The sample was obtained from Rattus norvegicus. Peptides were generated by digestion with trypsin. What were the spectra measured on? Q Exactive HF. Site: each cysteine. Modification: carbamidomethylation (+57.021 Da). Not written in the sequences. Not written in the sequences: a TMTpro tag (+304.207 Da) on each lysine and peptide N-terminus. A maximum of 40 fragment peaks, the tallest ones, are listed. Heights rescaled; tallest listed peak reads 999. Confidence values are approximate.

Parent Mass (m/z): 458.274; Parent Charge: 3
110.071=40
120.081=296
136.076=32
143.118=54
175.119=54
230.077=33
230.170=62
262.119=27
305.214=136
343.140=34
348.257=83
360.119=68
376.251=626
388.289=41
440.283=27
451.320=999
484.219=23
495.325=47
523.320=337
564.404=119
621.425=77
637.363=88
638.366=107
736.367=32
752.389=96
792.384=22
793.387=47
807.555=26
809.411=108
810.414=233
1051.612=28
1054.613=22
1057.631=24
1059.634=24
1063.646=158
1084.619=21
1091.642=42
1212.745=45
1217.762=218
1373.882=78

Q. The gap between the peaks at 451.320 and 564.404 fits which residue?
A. That is a gap of 113.084, so it matches leucine or isoleucine (L/I) (residue mass 113.084).

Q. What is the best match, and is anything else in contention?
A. {"AFNDGLK": "99%"}

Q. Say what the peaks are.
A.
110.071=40 unassigned
120.081=296 imm. F
136.076=32 unassigned
143.118=54 unassigned
175.119=54 unassigned
230.077=33 int ND
230.170=62 unassigned
262.119=27 int FN
305.214=136 whole tag
343.140=34 unassigned
348.257=83 a1
360.119=68 unassigned
376.251=626 b1
388.289=41 unassigned
440.283=27 unassigned
451.320=999 y1
484.219=23 unassigned
495.325=47 a2
523.320=337 b2
564.404=119 y2
621.425=77 y3
637.363=88 b3
638.366=107 unassigned
736.367=32 unassigned
752.389=96 b4
792.384=22 b5-NH3
793.387=47 unassigned
807.555=26 unassigned
809.411=108 b5
810.414=233 unassigned
1051.612=28 unassigned
1054.613=22 unassigned
1057.631=24 unassigned
1059.634=24 unassigned
1063.646=158 unassigned
1084.619=21 unassigned
1091.642=42 unassigned
1212.745=45 unassigned
1217.762=218 unassigned
1373.882=78 unassigned

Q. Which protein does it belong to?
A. Hemoglobin subunit beta-2 (P11517), residues 71 to 77; number of other genes with the same peptide: 2.

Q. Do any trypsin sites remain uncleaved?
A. None were missed.